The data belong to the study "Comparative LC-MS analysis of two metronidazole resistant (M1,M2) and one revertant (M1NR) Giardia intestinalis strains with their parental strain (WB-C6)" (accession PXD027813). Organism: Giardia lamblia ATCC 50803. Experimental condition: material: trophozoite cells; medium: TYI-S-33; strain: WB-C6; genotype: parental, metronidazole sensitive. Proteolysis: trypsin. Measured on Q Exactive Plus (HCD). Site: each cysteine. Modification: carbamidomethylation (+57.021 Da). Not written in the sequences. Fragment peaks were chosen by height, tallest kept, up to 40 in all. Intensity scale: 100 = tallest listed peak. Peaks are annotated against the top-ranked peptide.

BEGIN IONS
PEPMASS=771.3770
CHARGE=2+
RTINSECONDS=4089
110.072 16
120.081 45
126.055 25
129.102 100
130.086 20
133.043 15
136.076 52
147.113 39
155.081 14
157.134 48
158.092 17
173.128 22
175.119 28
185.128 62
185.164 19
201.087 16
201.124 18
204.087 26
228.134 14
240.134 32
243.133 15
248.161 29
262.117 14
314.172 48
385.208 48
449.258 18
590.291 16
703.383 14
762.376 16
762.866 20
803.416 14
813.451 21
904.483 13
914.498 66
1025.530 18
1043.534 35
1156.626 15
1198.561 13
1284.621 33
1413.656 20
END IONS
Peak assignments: y1-18 = 129.102, Imm-F = 120.081, y1 = 147.113, y11 = 1284.621, b2-18 = 240.134, y2 = 248.161, p-17^2 = 762.866, y12 = 1413.656, y1-17 = 130.086, p-18^2 = 762.376
Top hit: KEASDEFWTSLTK (very likely)
Modifications: none
Share of listed intensity explained: 32%
Backbone bonds with an ion: 4 of 12
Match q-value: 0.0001
Organism: Giardia intestinalis
Precursor neutral mass: 1540.739 Da